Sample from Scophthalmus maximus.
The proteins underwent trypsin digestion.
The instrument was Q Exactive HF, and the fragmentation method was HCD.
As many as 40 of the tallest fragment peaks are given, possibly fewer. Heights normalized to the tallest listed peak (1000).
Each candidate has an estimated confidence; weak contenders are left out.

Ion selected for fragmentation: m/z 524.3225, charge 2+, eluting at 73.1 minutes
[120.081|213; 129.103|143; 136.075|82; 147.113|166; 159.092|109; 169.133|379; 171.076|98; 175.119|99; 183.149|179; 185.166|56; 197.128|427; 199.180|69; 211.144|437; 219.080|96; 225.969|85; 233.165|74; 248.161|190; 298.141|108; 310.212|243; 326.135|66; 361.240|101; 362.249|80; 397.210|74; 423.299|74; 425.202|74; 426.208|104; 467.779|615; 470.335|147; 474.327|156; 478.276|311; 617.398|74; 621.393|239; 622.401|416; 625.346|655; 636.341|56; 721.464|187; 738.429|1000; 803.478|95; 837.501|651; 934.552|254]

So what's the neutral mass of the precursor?
1046.630 Da = 2 × (m/z − 1.00728).

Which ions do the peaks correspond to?
175.119 -> y1; 478.276 -> y4; 625.346 -> y5; 738.429 -> y6; 837.501 -> y7; 934.552 -> y8; 467.779 -> y8^2; 211.144 -> b2; 310.212 -> b3; 423.299 -> b4; 183.149 -> a2; 169.133 -> int PV-CO; 197.128 -> int PV; 120.081 -> immonium F

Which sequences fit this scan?
LPVLFGFVR
P(correct): 99%